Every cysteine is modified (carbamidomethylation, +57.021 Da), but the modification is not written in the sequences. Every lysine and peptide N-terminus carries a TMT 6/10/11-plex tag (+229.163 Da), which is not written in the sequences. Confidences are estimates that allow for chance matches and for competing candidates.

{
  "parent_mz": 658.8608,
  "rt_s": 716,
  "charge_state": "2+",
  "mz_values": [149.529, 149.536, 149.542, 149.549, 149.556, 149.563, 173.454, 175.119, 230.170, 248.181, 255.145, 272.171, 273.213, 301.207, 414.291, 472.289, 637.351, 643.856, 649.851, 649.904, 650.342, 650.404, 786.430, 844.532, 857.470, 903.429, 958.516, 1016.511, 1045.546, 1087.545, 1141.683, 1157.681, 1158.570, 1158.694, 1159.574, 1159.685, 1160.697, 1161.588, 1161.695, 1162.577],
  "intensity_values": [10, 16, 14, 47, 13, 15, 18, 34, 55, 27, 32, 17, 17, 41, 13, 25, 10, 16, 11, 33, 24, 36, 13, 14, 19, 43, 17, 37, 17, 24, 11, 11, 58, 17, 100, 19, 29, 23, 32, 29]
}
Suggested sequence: AIGNNSATSPR (99%)
Molecular formula: C51[13C]4H94N17[15N]O19
Precursor mass error: +1.8 ppm
Bonds covered: 7 of 10
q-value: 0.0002
Protein match: TGF-beta-activated kinase 1 and MAP3K7-binding protein 2 (TAB2, Q9NYJ8)
Residues: 442-452
Species: Homo sapiens
Residues whose order the peaks leave open: G3-S6
Assigned peaks: y1 (175.119); whole tag (230.170); y2-NH3 (255.145); y2 (272.171); a1 (273.213); b1 (301.207); b2 (414.291); prec-H2O++ (649.851); prec-NH3++ (650.342); b6 (786.430); b7 (857.470); y9 (903.429); b8 (958.516); y10 (1016.511); b9 (1045.546)

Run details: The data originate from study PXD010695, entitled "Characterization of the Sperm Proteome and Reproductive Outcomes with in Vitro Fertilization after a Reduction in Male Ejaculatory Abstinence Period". The sample material stems from Homo sapiens. Sample conditions: material: sperm from semen; clinical group: normal. The peptides come from proteins digested with trypsin. Mass spectrometer: Orbitrap Fusion. Fragmentation method: HCD.